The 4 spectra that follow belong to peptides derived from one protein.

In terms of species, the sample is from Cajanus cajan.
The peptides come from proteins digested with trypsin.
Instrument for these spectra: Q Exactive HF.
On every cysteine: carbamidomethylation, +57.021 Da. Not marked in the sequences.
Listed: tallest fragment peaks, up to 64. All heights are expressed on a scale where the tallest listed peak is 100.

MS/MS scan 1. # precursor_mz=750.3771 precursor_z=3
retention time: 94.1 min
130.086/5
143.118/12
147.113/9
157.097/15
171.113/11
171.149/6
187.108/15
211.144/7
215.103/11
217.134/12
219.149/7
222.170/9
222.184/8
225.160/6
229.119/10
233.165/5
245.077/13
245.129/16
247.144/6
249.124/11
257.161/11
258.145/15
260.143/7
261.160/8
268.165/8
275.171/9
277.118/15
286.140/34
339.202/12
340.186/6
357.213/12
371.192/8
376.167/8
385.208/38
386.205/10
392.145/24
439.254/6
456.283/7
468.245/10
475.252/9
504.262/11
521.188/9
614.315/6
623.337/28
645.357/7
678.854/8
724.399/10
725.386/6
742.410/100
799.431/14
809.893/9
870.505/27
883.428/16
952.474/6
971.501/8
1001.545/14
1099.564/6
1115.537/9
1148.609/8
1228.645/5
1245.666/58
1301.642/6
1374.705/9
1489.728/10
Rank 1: VGLDVFEDEPFMKPGLAEQK
P(correct): 99%
Matched peaks: y1-NH3 130.086, GL-CO internal 143.118, y1 147.113, b2 157.097, GL internal 171.113, DV-CO internal 187.108, DV internal 215.103, PF-CO internal 217.134, VF-CO internal 219.149, LD internal 229.119, ED internal 245.077, PF internal 245.129, VF internal 247.144, FE-CO internal 249.124, y2-H2O 257.161, y2-NH3 258.145, MK internal 260.143, PGL internal 268.165, y2 275.171, FE internal 277.118, GLD internal 286.140, PGLA internal 339.202, a4 357.213, GLAE internal 371.192, PFM internal 376.167, b4 385.208, y3-H2O 386.205, FED internal 392.145, PGLAE internal 468.245, y4 475.252, PFMK internal 504.262, FEDE internal 521.188, y11++ 623.337, y6 645.357, y12-H2O++ 678.854, y7-H2O 724.399, y7-NH3 725.386, y7 742.410, y14++ 809.893, y8 870.505, y15++ 883.428, y9 1001.545, y10 1148.609, y11-NH3 1228.645, y11 1245.666, y12 1374.705, y13 1489.728

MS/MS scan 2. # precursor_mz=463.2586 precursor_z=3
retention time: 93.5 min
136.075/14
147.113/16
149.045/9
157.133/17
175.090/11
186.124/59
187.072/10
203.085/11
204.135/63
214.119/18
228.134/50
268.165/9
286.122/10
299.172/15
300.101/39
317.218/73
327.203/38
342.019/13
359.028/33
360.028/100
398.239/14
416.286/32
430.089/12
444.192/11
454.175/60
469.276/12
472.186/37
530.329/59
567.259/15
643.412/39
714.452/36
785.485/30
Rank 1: EGMATLAALNVLGK
P(correct): 99%
Matched peaks: y1 147.113, MA-CO internal 175.090, y2-H2O 186.124, b2 187.072, MA internal 203.085, y2 204.135, NV internal 214.119, LN internal 228.134, ALN internal 299.172, b3-H2O 300.101, y3 317.218, LNV internal 327.203, ALNV internal 398.239, y4 416.286, b5-H2O 472.186, y5 530.329, y6 643.412, y7 714.452, y8 785.485

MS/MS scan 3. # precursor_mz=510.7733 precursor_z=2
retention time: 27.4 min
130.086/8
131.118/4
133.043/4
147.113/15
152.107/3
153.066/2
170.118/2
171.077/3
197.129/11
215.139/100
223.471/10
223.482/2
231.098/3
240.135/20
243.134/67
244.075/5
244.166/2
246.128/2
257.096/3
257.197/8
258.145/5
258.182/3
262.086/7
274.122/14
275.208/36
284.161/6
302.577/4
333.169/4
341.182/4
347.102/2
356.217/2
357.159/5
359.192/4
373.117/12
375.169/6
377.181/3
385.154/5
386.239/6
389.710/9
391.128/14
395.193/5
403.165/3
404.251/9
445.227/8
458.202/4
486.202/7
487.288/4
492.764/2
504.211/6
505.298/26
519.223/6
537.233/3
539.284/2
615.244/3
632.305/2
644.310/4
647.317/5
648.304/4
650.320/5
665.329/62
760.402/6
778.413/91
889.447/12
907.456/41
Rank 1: LEICTEKK
P(correct): 99%
Matched peaks: y1-NH3 130.086, Imm-C(cam) 133.043, y1 147.113, a2 215.139, TE internal 231.098, EK-H2O internal 240.135, b2 243.134, CT-H2O internal 244.075, IC-CO internal 246.128, y2-H2O 257.197, EK internal 258.145, y2-NH3 258.182, CT internal 262.086, IC internal 274.122, y2 275.208, y5++ 333.169, TEK-H2O internal 341.182, b3 356.217, ICT-H2O internal 357.159, TEK internal 359.192, CTE-H2O internal 373.117, ICT internal 375.169, EIC-H2O internal 385.154, y3-H2O 386.239, y6++ 389.710, CTE internal 391.128, EIC internal 403.165, y3 404.251, y7-H2O++ 445.227, y4-H2O 487.288, EICT internal 504.211, y4 505.298, CTEK internal 519.223, y5-H2O 647.317, y5-NH3 648.304, y5 665.329, y6-H2O 760.402, y6 778.413, y7-H2O 889.447, y7 907.456

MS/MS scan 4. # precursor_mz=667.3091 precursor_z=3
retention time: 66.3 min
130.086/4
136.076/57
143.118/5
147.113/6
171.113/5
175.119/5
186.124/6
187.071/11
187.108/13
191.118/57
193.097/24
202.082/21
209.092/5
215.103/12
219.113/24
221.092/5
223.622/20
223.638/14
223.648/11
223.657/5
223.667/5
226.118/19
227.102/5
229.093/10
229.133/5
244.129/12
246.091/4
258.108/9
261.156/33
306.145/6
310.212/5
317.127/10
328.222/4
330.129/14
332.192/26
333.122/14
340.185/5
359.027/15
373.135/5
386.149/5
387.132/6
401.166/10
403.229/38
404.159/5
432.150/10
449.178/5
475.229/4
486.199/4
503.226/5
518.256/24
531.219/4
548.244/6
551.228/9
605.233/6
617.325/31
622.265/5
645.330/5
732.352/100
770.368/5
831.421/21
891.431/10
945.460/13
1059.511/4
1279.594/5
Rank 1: AFSNMAVGYNNVDVDAANK
P(correct): 99%
Matched peaks: y1-NH3 130.086, Imm-Y 136.076, AV-CO internal 143.118, y1 147.113, AV internal 171.113, DA internal 187.071, VD-CO internal 187.108, a2 191.118, GY-CO internal 193.097, SN internal 202.082, VD internal 215.103, b2 219.113, GY internal 221.092, NN internal 229.093, y2-NH3 244.129, NM internal 246.091, DAA internal 258.108, y2 261.156, b3 306.145, NMA internal 317.127, DVD internal 330.129, y3 332.192, SNM internal 333.122, DVDA internal 401.166, y4 403.229, SNMA internal 404.159, GYNN internal 449.178, y5 518.256, b5 551.228, b6-NH3 605.233, y6 617.325, b6 622.265, y7 732.352, y8 831.421, y9 945.460, y10 1059.511, y12 1279.594

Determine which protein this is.
glycerate dehydrogenase (KK1_008367, A0A151TQ93).

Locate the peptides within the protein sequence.
LEICTEKK (40-47), AFSNMAVGYNNVDVDAANK (89-107), VGLDVFEDEPFMKPGLAEQK (301-320), EGMATLAALNVLGK (337-350).

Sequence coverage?
They cover 61 of 407 residues (15%).